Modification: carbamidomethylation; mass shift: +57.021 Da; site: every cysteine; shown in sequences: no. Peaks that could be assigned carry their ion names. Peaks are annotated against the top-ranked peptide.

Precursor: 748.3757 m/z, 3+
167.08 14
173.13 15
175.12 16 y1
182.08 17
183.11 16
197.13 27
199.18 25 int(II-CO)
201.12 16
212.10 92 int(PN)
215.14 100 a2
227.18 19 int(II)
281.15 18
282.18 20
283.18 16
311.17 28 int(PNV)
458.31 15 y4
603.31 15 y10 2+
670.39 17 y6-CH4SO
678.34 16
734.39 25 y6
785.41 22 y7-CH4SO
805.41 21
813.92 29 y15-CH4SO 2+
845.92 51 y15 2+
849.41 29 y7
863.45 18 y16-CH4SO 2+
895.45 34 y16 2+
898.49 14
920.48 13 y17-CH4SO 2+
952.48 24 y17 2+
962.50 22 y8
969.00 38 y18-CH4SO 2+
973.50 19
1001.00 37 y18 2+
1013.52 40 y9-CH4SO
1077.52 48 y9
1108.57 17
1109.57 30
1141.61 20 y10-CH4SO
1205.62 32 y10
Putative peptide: EIPNVGEDALKDLDEM[+15.9949]GIIR (99%)
Modifications: oxidation on M16
Formula: C95H159N25O35S
Taxon: Streptococcus mutans

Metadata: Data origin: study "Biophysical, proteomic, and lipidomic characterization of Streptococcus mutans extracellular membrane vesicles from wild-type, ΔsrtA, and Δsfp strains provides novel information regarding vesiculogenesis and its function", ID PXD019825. Species of origin: Streptococcus mutans serotype C. Conditions of this sample: material: cytoplasmic membrane; medium: Terleckyj defined medium; genotype: wild type. Digestion protease: trypsin. Acquired on Q Exactive HF.